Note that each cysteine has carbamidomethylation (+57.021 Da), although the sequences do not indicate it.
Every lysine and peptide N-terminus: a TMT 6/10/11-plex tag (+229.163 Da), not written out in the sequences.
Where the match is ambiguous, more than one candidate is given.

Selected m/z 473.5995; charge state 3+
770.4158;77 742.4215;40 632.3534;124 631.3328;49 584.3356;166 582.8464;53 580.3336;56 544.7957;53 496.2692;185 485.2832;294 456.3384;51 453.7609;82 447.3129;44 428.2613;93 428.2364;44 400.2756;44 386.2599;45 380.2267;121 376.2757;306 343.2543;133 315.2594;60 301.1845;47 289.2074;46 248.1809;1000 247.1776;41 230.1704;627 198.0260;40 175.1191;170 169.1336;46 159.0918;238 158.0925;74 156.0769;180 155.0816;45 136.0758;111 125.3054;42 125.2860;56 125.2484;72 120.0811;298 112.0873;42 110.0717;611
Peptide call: RTNWFGPVGR, probability 0.99
Mods: only the fixed ones
Theoretical neutral mass: 1417.7782 Da
Bonds covered: 6 of 9
Protein match: Dimethylglycine dehydrogenase (DMGDH, A0A8C5A398)
Position in protein: 515-524
Residues whose order the peaks leave open: R1-N3, V8-G9
Peak assignments: imm. R-NH3 112.0873; imm. F 120.0811; y1-NH3 158.0925; imm. W 159.0918; y1 175.1191; cleaved tag 230.1704; b3^2 301.1845; y4 428.2613; y5 485.2832; b6^2 496.2692; b7^2 544.7957; b3-NH3 584.3356; y6 632.3534; b4-NH3 770.4158

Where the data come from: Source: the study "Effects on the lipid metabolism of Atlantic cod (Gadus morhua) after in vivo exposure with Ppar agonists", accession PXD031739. Organism: Gadus morhua. Experimental condition: material: liver. The digestion used trypsin. Spectra from Q Exactive, fragmentation method HCD.